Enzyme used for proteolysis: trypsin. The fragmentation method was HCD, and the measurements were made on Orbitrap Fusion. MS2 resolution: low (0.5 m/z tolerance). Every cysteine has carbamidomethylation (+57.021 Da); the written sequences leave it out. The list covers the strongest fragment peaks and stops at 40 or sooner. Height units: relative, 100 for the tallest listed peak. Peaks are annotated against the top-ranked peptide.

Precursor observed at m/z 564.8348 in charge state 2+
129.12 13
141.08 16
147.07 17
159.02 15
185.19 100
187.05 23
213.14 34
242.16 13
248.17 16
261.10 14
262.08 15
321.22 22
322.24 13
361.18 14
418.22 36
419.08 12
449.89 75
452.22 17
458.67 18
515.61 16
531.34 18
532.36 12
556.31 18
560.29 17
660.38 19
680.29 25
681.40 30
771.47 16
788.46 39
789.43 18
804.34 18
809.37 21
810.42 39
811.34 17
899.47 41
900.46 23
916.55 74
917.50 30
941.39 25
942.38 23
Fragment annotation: 147.07 = y1 +K, 248.17 = y2 +T, 361.18 = y3 +L, 418.22 = y4 +G, 531.34 = y5 +L, 660.38 = y6 +E, 788.46 = y7 +Q, 916.55 = y8 +Q, 458.67 = y8++, 213.14 = b2 +VI, 129.12 = y1-H2O, 899.47 = y8-NH3, 449.89 = y8-H2O++, 452.22 = b4-NH3, 185.19 = a2, 419.08 = y4 iso1, 789.43 = y7 iso1, 900.46 = y8-NH3 iso1, 917.50 = y8 iso1
Proposed peptide: VIQQELGLTK - 99%
Modifications: none | Chemical formula: C50H89N13O16 | Calculated mass: 1127.6550 Da | Share of listed intensity explained: 60% | Bonds covered: 8 of 9 | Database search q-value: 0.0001 | Observed mass: 1127.655 Da | Order taken from the database: V1-I2